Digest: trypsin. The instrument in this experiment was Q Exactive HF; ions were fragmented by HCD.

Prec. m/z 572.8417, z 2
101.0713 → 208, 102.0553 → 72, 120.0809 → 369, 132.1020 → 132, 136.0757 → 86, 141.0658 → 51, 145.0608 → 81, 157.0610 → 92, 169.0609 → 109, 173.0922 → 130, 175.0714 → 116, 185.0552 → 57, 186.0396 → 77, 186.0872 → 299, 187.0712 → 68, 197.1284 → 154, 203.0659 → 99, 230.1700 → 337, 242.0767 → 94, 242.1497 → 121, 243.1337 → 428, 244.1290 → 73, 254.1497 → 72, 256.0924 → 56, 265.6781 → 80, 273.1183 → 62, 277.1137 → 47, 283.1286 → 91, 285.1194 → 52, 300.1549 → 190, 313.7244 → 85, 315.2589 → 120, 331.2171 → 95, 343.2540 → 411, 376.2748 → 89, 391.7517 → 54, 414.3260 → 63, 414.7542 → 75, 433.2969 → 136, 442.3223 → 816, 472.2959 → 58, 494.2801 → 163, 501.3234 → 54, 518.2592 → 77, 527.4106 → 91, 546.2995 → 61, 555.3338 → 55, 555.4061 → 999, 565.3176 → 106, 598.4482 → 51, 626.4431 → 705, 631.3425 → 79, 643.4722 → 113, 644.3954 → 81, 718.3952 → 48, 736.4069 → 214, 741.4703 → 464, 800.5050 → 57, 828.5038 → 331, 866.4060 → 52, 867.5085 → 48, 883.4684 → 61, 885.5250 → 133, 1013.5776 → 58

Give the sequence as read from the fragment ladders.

Charge 2+ and m/z 572.8417 put the neutral mass of the precursor at 1143.669 Da.

b ladder, read from the N-terminal end, beginning with a proton (1.007):
b1 343.2540: +342.2467 = L/I with the terminal +229.16
b2 442.3223: +99.0683 = V
b3 555.4061: +113.0838 = L/I
b4 626.4431: +71.0370 = A
b5 741.4703: +115.0272 = a mass that would fit D
b6 828.5038: +87.0335 = S
b7 885.5250: +57.0212 = G
b8 1013.5776: +128.0526 = Q
Step from the last b ion to MH+ less water: 113.09 = L/I

Sequence with mass gaps: [TMT6plex]-LVLA{115.0272}SGQL. L is written for L/I.

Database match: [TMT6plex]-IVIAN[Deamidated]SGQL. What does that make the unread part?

115.0272 = N[Deamidated] (calculated 115.027)
Peptide mass: 1143.670 Da (calculated).

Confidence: confident, 99%
Assignments: 101.0713 is imm(Q) | 132.1020 is y1 | 145.0608 is int SG | 175.0714 is int N[Deamidated]S-CO | 185.0552 is int N[Deamidated]S-H2O | 186.0872 is int GQ | 187.0712 is int AN[Deamidated] | 203.0659 is int N[Deamidated]S | 230.1700 is intact tag | 242.1497 is y2-H2O | 243.1337 is y2-NH3 | 273.1183 is int SGQ | 300.1549 is y3-NH3 | 315.2589 is a1 | 343.2540 is b1 | 414.3260 is a2 | 442.3223 is b2 | 527.4106 is a3 | 555.4061 is b3 | 598.4482 is a4 | 626.4431 is b4 | 741.4703 is b5 | 800.5050 is a6 | 828.5038 is b6 | 867.5085 is b7-H2O | 885.5250 is b7 | 1013.5776 is b8